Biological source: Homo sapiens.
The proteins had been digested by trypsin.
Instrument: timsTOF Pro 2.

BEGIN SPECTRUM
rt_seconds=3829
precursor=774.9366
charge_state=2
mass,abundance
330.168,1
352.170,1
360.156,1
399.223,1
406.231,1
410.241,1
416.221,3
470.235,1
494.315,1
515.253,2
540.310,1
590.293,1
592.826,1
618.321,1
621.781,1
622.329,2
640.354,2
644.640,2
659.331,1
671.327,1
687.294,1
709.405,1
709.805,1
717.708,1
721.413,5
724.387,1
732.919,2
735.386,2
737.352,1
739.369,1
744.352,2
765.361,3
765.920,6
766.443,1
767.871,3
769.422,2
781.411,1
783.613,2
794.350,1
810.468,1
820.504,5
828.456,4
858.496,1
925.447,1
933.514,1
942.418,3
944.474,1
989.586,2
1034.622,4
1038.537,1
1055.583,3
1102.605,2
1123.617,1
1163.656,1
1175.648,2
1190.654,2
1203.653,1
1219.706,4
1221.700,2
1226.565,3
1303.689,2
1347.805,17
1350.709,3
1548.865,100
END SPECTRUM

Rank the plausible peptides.
SNKGQTLVVQFTVK
Estimated confidence: confident, 99%
Other candidates: none found

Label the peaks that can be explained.
b5 = 515.253 | b11-H2O 2+ = 592.826 | y6 = 721.413 | y7 = 820.504 | b8 = 828.456 | y9 = 1034.622 | b10 = 1055.583 | y11 = 1219.706 | b12 = 1303.689 | y12 = 1347.805 | prec = 1548.865

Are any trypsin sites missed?
The peptide has 1, after K3.

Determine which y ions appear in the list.
y6, y7, y9, y11 and y12.

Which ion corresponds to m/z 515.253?
The peak at m/z 515.253 comes from b5, that is, the first 5 residues (SNKGQ), charge 1+.